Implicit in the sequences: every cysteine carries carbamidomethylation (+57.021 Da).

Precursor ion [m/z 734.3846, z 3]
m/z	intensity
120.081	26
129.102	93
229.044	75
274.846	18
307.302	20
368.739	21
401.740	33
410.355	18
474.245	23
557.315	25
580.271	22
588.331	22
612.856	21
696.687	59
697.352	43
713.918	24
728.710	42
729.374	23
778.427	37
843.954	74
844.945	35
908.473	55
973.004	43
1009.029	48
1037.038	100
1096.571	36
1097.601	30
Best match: KGAEEMETVIPVDVMRRAGI (0.90)
Modified residues: none
Formula: C93H161N27O30S2
Theoretical neutral mass: 2200.1344 Da
Error: -1.1 ppm
Share of listed intensity explained: 43%
Protein match: Parkinson disease protein 7 (PARK7, Q99497)
Position in protein: 12-31
Taxon: Homo sapiens
Precursor neutral mass: 2200.132 Da
Stretches of unproven order: G2-A3, T8-I10, P11-D13, V14-I20
Fragment annotation: 401.74 -> y7²⁺, 557.32 -> y10²⁺, 713.92 -> y13²⁺, 778.43 -> y14²⁺, 843.95 -> y15²⁺, 908.47 -> y16²⁺, 973.00 -> y17²⁺, 1037.04 -> y19²⁺, 120.08 -> b3-H2O²⁺, 728.71 -> precursor-NH3³⁺

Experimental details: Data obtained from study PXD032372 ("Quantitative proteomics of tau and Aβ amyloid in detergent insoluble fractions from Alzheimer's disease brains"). Organism of origin: Homo sapiens. Experimental condition: material: frontal cortex; clinical group: Alzheimer's disease. Digestion of the proteins employed Lys-N. Recorded with HCD fragmentation (instrument: Orbitrap Eclipse).